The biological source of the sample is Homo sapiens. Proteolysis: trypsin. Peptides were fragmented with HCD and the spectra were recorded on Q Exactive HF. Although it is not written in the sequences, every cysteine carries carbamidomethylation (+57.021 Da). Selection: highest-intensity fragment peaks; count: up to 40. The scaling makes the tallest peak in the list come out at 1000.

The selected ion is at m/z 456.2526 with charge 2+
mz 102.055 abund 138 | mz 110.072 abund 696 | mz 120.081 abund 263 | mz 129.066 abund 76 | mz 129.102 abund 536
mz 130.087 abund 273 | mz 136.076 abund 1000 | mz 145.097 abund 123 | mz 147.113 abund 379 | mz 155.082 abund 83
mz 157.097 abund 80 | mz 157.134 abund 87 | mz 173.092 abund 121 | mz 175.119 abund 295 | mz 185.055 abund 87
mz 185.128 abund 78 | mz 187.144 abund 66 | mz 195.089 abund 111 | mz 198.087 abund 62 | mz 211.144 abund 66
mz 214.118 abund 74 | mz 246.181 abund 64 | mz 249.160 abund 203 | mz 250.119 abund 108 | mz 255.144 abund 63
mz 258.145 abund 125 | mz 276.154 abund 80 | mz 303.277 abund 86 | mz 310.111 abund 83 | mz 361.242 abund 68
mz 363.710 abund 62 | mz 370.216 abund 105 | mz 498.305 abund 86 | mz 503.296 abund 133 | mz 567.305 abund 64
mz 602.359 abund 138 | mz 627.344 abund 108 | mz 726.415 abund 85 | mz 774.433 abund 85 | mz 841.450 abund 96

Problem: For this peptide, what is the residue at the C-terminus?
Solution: K, lysine.

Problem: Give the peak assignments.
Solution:
y1+ +K 147.113
y2+ +E 276.154
y8+ 774.433
b2+ +HG 195.089
y1-H2O+ 129.102
y1-NH3+ 130.087
y2-H2O+ 258.145
imm(E) 102.055
imm(H) 110.072

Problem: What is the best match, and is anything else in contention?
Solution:
  HGVATVAEK, very strong, 99%

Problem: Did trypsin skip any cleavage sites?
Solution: No missed cleavages.

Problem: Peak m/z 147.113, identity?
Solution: m/z: 147.113 | Ion: y1+ | Description: the last residue (K), charge 1+

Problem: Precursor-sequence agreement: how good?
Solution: The error is +3.7 ppm, given a calculated m/z of 456.2509.